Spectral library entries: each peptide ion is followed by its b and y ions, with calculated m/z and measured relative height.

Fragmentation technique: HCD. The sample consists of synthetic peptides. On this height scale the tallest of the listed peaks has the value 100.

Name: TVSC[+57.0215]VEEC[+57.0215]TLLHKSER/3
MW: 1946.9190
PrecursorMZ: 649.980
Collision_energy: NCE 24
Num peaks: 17
175.119 1 y1
201.123 15 b2
288.155 2 b3
328.677 1 y5++
385.219 1 y6++
391.194 1 y3
448.186 1 b4
519.289 1 y4
547.254 1 b5
572.301 1 y9++
636.822 3 y10++
656.347 1 y5
701.343 11 y11++
750.877 11 y12++
830.893 9 y13++
874.409 100 y14++
923.943 1 y15++

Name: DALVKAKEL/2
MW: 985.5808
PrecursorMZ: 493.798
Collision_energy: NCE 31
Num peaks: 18
132.102 19 y1
187.071 76 b2
261.145 5 y2
294.689 5 y5++
300.155 88 b3
344.224 15 y6++
389.239 25 y3
399.224 17 b4
400.766 40 y7++
428.250 24 b8++
436.284 22 y8++
460.277 35 y4
588.372 100 y5
598.356 23 b6
687.440 94 y6
726.451 9 b7
800.524 30 y7
855.493 9 b8

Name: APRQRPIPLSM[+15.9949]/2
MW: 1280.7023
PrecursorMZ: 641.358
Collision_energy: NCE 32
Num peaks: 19
166.053 1 y1
169.097 1 b2
253.085 2 y2
305.183 1 b5++
325.198 1 b3
366.169 1 y3
410.251 1 b7++
458.777 1 b8++
463.222 3 y4
515.319 1 b9++
557.313 1 y9++
558.835 2 b10++
605.840 1 y10++
609.358 100 b5
673.359 1 y6
819.495 1 b7
829.460 1 y7
957.519 1 y8
1116.664 1 b10

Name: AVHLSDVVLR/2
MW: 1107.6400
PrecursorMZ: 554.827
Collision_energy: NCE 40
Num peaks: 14
171.113 2 b2
175.119 32 y1
288.203 5 y2
308.172 50 b3
387.271 4 y3
421.256 3 b4
469.775 27 y8++
486.340 50 y4
601.367 11 y5
623.315 3 b6
688.399 100 y6
722.383 1 b7
801.483 92 y7
938.542 19 y8

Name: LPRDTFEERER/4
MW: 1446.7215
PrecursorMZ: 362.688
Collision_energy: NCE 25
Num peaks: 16
175.119 1 y1
230.635 1 y3++
241.640 1 b4++
289.144 1 y6+++
295.156 9 y4++
304.162 1 y2
359.678 1 y5++
413.202 2 y9+++
425.211 1 b10+++
433.212 1 y6++
445.553 100 y10+++
483.736 2 y7++
541.249 2 y8++
583.320 1 b5
589.305 1 y4
718.348 1 y5

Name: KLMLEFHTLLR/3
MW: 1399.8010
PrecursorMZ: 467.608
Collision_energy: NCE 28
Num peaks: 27
175.119 15 y1
242.186 9 b2
251.671 1 y4++
288.203 9 y2
308.180 1 b5++
320.200 29 y5++
373.227 3 b3
393.735 47 y6++
401.287 22 y3
450.244 21 b7++
458.256 16 y7++
486.311 3 b4
500.768 6 b8++
502.335 68 y4
514.798 42 y8++
557.310 1 b9++
580.318 100 y9++
613.852 1 b10++
615.353 11 b5
636.860 74 y10++
639.394 19 y5
762.422 9 b6
786.462 9 y6
899.481 1 b7
915.505 10 y7
1028.589 9 y8
1159.629 1 y9